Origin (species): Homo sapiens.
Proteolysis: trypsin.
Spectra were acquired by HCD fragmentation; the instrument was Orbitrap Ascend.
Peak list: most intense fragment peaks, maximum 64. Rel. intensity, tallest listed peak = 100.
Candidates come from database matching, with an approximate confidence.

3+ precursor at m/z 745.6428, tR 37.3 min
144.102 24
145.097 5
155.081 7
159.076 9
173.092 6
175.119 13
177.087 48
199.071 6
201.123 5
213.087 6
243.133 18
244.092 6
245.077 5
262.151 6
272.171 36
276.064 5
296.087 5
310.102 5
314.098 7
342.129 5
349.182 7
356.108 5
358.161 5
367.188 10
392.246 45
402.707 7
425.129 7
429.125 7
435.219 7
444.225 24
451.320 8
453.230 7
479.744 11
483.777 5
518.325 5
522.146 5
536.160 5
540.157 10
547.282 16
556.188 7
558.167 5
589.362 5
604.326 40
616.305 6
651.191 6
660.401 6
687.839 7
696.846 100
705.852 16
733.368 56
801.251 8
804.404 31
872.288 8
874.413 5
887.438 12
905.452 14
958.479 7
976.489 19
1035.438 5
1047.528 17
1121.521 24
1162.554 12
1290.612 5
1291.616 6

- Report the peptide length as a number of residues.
  Its length is 18 residues.

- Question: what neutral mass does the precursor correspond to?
  2233.907 Da, i.e. (m/z − 1.00728) × 3.

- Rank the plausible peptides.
  #1 [TMTpro]-SPDEATAADQES[Phospho]EDDLSA (confidence 98%)

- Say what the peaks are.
  y2 177.087
b1 392.246
b3 604.326
b4 733.368
b5 804.404
b6 905.452
b7 976.489
b8 1047.528
b9 1162.554
b10 1290.612
y2-H2O 159.076
b6-H2O 887.438
b7-H2O 958.479
internal PDE 342.129
b10 M+1 1291.616

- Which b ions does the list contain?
  b1, b3, b4, b5, b6, b7, b8, b9 and b10.

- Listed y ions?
  y2.

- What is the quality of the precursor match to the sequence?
  With a calculated m/z of 745.6430, the error comes to -0.3 ppm.

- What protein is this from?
  FERM, ARHGEF and pleckstrin domain-containing protein 1 (FARP1, Q9Y4F1), residues 878 to 895.